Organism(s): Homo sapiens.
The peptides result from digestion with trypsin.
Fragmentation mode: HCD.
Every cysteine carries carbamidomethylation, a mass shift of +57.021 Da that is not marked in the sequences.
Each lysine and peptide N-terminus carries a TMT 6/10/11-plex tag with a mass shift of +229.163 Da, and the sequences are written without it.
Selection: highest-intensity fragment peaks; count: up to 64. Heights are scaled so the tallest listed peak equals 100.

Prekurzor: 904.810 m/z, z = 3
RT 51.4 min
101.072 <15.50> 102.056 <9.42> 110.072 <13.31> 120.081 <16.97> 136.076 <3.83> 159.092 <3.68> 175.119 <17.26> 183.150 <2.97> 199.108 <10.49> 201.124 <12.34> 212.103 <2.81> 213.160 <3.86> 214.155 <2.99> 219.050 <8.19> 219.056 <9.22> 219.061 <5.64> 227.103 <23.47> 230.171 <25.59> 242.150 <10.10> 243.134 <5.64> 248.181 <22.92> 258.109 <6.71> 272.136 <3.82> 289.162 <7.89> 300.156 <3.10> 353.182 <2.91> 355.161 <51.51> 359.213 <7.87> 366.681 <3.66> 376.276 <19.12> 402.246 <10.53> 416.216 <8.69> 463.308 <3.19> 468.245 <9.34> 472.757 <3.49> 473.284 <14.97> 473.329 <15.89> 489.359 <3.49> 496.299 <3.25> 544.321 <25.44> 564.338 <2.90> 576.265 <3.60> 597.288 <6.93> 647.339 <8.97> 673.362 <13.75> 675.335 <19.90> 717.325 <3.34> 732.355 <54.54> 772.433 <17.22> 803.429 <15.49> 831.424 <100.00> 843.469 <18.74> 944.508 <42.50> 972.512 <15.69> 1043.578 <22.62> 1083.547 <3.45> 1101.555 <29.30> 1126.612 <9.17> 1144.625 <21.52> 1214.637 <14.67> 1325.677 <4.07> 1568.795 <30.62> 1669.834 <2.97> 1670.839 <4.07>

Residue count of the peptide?
Peptide length = 23 residues.

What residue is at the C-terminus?
Arginine, written R.

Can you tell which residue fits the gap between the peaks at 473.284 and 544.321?
The residue matching the gap of 71.037 is alanine (A), residue mass 71.037.

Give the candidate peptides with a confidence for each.
ECGVGVIVTPEQIEEAVEAAINR (secure, 99%)

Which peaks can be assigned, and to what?
831.424 = b6, 732.355 = b5, 355.161 = int(PEQ), 944.508 = b7, 1568.795 = y14, 1101.555 = y10, 230.171 = intact tag, 544.321 = y5, 227.103 = int(PE), 1043.578 = b8, 1144.625 = b9, 675.335 = b4, 843.469 = y8, 175.119 = y1, 772.433 = y7, 972.512 = y9, 101.072 = imm Q, 803.429 = a6, 473.284 = y4, 1214.637 = y11, 673.362 = y6, 201.124 = int(VT), 402.246 = y3, 199.108 = int(TP), 242.150 = int(QI), 102.056 = imm E, 468.245 = int(PEQI), 1126.612 = b9-H2O, 647.339 = a4, 289.162 = y2, 359.213 = b1, 597.288 = int(PEQIE), 258.109 = int(EQ), 243.134 = int(IE), 1325.677 = y12-NH3, 1670.839 = y15 iso1, 213.160 = int(VI), 272.136 = y2-NH3, 576.265 = b3, 1083.547 = y10-H2O, 300.156 = int(EAV), 214.155 = int(QI-CO), 1669.834 = y15

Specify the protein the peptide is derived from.
Glutamine--tRNA ligase (QARS1, P47897), residues 110 to 132.

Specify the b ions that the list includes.
b1, b3, b4, b5, b6, b7, b8 and b9.